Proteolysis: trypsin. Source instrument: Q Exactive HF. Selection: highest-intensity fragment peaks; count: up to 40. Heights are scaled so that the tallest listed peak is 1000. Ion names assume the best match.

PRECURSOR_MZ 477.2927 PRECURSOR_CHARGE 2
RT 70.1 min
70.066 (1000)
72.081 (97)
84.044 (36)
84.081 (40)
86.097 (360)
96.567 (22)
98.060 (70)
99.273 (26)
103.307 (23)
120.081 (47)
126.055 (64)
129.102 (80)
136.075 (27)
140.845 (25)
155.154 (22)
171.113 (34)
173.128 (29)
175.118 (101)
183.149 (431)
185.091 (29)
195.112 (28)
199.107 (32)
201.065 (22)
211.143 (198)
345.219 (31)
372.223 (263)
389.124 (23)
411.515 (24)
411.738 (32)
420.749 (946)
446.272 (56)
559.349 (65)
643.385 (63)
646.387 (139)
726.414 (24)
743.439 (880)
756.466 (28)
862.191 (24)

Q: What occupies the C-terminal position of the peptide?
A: The residue is arginine (R).

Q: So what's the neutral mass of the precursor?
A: 952.571 Da [(m/z − 1.00728) × 2].

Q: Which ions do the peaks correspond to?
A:
70.066  immonium P
420.749  y8++
743.439  y7
183.149  a2
86.097  immonium L/I
372.223  y7++
211.143  b2
646.387  y6
175.118  y1
559.349  y5
446.272  y4
171.113  internal-GL
185.091  internal-PS
195.112  internal-PP
726.414  y7-NH3

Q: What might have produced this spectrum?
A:
* LPPSLTGLR (99%)